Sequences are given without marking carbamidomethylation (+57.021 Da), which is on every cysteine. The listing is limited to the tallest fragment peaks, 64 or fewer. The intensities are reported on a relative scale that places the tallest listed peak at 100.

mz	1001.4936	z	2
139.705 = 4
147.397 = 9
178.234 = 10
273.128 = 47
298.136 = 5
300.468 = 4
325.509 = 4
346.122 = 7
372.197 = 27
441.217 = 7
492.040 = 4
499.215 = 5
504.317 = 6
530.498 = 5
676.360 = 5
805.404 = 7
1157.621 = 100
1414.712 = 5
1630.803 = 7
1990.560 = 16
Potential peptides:
1) [+42.0106]-MVVSEEQPAAIEGDAASKK: strong
Modified residues: acetylation on the N-terminus | Elemental formula: C84H140N22O32S | Theoretical neutral mass: 2000.9725 Da | Error: +0.1 ppm | Backbone bonds with an ion: 7 of 18 | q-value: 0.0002
Ion assignments:
1157.621 y12
273.128 b2
372.197 b3
805.404 y8
1630.803 y16
441.217 b4-H2O
504.317 y5
1414.712 y14
676.360 y7

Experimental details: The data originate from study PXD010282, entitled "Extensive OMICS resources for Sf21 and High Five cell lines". Species in the dataset: Spodoptera frugiperda and Trichoplusia ni. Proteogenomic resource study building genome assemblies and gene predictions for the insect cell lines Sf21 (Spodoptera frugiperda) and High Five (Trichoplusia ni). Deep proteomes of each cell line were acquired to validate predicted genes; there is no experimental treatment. Conditions of this sample: strain: High Five; material: cells; extract: tryptic peptides, high pH reversed-phase prefractionated; method: MaxQuant Andromeda peak list, HCD FTMS. The sample was digested using trypsin. These are deconvoluted peaks, so an ion of higher charge, the precursor included, can appear at its 1+ m/z.